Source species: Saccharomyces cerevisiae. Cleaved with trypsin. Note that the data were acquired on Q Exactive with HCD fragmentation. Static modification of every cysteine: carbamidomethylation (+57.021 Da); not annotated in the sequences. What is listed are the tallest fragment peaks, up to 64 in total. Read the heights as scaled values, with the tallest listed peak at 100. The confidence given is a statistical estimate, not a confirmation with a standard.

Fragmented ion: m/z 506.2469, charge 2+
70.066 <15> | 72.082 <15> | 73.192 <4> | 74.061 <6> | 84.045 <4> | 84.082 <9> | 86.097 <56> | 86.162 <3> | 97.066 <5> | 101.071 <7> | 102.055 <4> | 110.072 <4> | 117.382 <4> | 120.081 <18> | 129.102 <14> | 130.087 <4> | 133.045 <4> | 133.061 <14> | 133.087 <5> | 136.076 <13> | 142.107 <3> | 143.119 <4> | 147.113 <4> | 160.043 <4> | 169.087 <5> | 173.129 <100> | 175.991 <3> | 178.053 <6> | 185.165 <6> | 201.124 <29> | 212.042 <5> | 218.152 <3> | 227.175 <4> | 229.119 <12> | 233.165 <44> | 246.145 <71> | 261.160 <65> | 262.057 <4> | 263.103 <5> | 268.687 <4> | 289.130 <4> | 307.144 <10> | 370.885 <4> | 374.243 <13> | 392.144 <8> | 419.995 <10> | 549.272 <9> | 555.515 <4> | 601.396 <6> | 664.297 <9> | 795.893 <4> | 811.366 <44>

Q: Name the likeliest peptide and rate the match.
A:
#1 TVFDELCK (99%)

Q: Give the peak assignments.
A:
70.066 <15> ? | 72.082 <15> V immonium | 73.192 <4> ? | 74.061 <6> a1+ | 84.045 <4> E-H2O immonium | 84.082 <9> K-NH3 immonium | 86.097 <56> L/I immonium | 86.162 <3> ? | 97.066 <5> ? | 101.071 <7> ? | 102.055 <4> E immonium | 110.072 <4> ? | 117.382 <4> ? | 120.081 <18> F immonium | 129.102 <14> y1-H2O+ | 130.087 <4> y1-NH3+ | 133.045 <4> C(cam) immonium | 133.061 <14> ? | 133.087 <5> ? | 136.076 <13> ? | 142.107 <3> ? | 143.119 <4> ? | 147.113 <4> y1+ | 160.043 <4> ? | 169.087 <5> ? | 173.129 <100> a2+ | 175.991 <3> ? | 178.053 <6> ? | 185.165 <6> ? | 201.124 <29> b2+ | 212.042 <5> ? | 218.152 <3> ? | 227.175 <4> ? | 229.119 <12> ? | 233.165 <44> ? | 246.145 <71> ? | 261.160 <65> ? | 262.057 <4> ? | 263.103 <5> int. FD | 268.687 <4> ? | 289.130 <4> ? | 307.144 <10> y2+ | 370.885 <4> ? | 374.243 <13> ? | 392.144 <8> int. FDE | 419.995 <10> ? | 549.272 <9> y4+ | 555.515 <4> ? | 601.396 <6> ? | 664.297 <9> y5+ | 795.893 <4> ? | 811.366 <44> y6+

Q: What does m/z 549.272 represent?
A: What appears at m/z 549.272 is y4+, namely the last 4 residues (ELCK), charge 1+.

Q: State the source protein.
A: Signal recognition particle subunit SRP54 (SRP54, P20424), residues 83 to 90.

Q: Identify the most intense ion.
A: m/z 173.129: a2+, the first 2 residues (TV), charge 1+, minus CO.

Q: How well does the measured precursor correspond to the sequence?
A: m/z (calc) = 506.2444; error = +4.9 ppm.